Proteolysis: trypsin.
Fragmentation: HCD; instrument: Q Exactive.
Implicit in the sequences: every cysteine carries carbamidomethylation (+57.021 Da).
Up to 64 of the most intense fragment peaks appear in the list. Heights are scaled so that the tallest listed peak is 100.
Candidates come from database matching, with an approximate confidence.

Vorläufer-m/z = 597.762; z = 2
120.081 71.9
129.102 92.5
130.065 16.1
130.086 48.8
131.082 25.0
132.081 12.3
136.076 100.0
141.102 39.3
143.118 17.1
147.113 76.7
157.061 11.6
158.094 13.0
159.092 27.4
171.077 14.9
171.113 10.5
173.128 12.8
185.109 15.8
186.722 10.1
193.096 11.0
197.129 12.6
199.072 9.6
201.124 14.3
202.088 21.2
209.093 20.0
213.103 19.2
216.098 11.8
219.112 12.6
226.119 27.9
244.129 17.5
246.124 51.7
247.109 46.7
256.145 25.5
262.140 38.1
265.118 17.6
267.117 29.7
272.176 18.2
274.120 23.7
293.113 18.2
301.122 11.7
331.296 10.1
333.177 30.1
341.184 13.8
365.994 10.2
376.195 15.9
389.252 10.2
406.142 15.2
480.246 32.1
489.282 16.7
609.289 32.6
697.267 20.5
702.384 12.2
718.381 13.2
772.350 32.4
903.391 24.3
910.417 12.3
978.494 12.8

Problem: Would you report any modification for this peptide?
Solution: None.

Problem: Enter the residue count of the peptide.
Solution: The peptide is 9 residues long.

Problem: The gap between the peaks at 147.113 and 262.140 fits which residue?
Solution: The residue matching the gap of 115.027 is aspartate (D), residue mass 115.027.

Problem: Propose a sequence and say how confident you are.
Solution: QYMYEFADK [0.99]

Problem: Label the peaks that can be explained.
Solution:
  120.081 imm F
  129.102 y1-H2O
  130.086 y1-NH3
  136.076 imm Y
  147.113 y1
  219.112 int(FA)
  244.129 y2-H2O
  262.140 y2
  265.118 int(YE-CO)
  274.120 b2-H2O
  293.113 int(YE)
  333.177 y3
  406.142 b3-NH3
  480.246 y4
  609.289 y5
  697.267 b5-H2O
  772.350 y6
  903.391 y7